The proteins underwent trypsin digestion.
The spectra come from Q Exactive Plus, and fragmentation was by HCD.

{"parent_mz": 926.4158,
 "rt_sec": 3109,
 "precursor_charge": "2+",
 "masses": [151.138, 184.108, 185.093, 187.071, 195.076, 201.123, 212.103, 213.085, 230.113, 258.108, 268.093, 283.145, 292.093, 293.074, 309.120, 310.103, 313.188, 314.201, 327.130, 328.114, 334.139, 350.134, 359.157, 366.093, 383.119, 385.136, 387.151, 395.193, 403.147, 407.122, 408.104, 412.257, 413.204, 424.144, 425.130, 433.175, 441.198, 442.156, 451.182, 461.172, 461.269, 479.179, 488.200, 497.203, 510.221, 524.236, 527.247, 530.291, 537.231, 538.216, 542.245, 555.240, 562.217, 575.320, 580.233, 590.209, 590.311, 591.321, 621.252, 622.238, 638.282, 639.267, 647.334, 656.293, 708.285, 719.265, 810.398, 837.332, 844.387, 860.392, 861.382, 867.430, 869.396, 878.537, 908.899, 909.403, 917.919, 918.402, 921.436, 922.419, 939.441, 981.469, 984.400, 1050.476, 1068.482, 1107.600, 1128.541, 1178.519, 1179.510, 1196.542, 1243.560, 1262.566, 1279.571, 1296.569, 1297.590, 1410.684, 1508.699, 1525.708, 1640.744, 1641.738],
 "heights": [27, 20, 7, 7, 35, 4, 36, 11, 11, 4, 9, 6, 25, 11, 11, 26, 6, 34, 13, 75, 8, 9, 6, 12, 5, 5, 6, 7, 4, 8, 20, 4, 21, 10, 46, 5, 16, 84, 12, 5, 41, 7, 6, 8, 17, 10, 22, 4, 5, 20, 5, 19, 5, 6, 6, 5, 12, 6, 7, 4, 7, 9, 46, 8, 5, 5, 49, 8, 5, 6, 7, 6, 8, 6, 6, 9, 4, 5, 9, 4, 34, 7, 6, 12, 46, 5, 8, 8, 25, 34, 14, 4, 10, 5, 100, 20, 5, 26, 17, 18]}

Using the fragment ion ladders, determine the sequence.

Taking the precursor at m/z 926.4158 with its charge of 2+, we get a neutral mass of 1850.817 Da.

Start at 19.018 (water plus a proton) and follow the y series from the C-terminus:
y1 151.138: +132.120 = K(+4.03)
y2 314.201: +163.063 = Y
y3 461.269: +147.068 = F
y4 590.311: +129.042 = E
y5 647.334: +57.023 = G
y6 810.398: +163.064 = Y
y7 939.441: +129.043 = E
y8 1068.482: +129.041 = E
y9 1196.542: +128.060 = Q
y10 1297.590: +101.048 = T
y11 1410.684: +113.094 = L/I
y12 1525.708: +115.024 = D
Last y ion to MH+: 326.12 = a mass that would fit Y + Y

b series | from N-terminus | start H+ (1.007):
b2 212.103: +211.096 = a gap that may be N + P (this step gives no order)
b3 327.130: +115.027 = D
b4 442.156: +115.026 = D
b5 555.240: +113.084 = L/I
b6 656.293: +101.053 = T

Together the steps give <211.096>DDLTQEEYGEFYK[Label:2H(4)], with each open stretch written as its mass. Mass does not tell L from I, so L stands for either.

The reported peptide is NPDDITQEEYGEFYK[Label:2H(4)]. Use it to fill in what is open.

211.096 = NP (calculated 211.096)
Whole peptide: calculated 1850.815 Da, measured 1850.817.

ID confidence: 99%
Matched peaks: y1 (151.138) | a2 (184.108) | PD-CO internal (185.093) | GE internal (187.071) | b2-NH3 (195.076) | b2 (212.103) | PD internal (213.085) | TQ internal (230.113) | QE internal (258.108) | b3-H2O (309.120) | b3-NH3 (310.103) | y2 (314.201) | b3 (327.130) | PDD internal (328.114) | GEF internal (334.139) | EYG internal (350.134) | TQE internal (359.157) | QEE internal (387.151) | b4-H2O (424.144) | b4-NH3 (425.130) | PDDI internal (441.198) | b4 (442.156) | y3 (461.269) | EEYG internal (479.179) | TQEE internal (488.200) | YGEF internal (497.203) | a5 (527.247) | b5-H2O (537.231) | b5-NH3 (538.216) | PDDIT internal (542.245) | b5 (555.240) | y4 (590.311) | b6-H2O (638.282) | b6-NH3 (639.267) | y5 (647.334) | b6 (656.293) | y6 (810.398) | y14-H2O++ (860.392) | y14++ (869.396) | y7-H2O (921.436) | y7-NH3 (922.419) | y7 (939.441) | y8-H2O (1050.476) | y8 (1068.482) | y9-NH3 (1179.510) | y9 (1196.542) | y10-H2O (1279.571) | y10 (1297.590) | y11 (1410.684) | y12 (1525.708)